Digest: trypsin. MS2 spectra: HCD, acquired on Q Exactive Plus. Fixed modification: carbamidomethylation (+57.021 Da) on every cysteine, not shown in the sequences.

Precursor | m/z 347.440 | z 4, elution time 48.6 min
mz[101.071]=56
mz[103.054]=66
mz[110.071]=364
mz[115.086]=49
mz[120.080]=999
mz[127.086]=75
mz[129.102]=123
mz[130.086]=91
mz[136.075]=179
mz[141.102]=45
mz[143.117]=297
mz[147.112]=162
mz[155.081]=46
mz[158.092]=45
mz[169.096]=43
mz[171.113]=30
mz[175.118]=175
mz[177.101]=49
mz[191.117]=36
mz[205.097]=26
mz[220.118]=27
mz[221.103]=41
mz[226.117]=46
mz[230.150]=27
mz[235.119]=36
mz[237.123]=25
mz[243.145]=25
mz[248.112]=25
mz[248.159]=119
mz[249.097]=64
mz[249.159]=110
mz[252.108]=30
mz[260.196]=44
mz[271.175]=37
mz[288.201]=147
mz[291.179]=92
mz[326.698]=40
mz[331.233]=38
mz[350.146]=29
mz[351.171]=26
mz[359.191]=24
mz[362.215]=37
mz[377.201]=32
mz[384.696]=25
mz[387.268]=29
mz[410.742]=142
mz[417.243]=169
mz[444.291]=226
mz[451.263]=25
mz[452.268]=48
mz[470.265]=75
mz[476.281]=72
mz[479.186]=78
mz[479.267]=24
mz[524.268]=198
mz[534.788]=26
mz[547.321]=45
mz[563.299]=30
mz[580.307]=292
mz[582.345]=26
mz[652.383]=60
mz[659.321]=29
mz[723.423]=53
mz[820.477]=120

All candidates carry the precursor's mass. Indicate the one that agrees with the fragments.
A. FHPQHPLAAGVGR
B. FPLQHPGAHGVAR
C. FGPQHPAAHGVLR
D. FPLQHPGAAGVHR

FGPQHPAAHGVLR, listed as C. Matched b and y ions stand at 1 for A, 1 for B, 13 for C and 1 for D.

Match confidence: 99%
Assignments:
m/z 101.07: Q immonium
m/z 110.07: H immonium
m/z 120.08: F immonium
m/z 127.09: GP-CO internal
m/z 141.10: PA-CO internal
m/z 155.08: GP internal
m/z 158.09: y1-NH3
m/z 169.10: PA internal
m/z 175.12: y1
m/z 177.10: a2
m/z 205.10: b2
m/z 226.12: PQ internal
m/z 235.12: HP internal
m/z 271.18: y2-NH3
m/z 288.20: y2
m/z 291.18: y5(2+)
m/z 326.70: y6(2+)
m/z 362.22: y7(2+)
m/z 387.27: y3
m/z 410.74: y8(2+)
m/z 444.29: y4
m/z 479.27: y9(2+)
m/z 534.79: y10-NH3(2+)
m/z 652.38: y6
m/z 723.42: y7
m/z 820.48: y8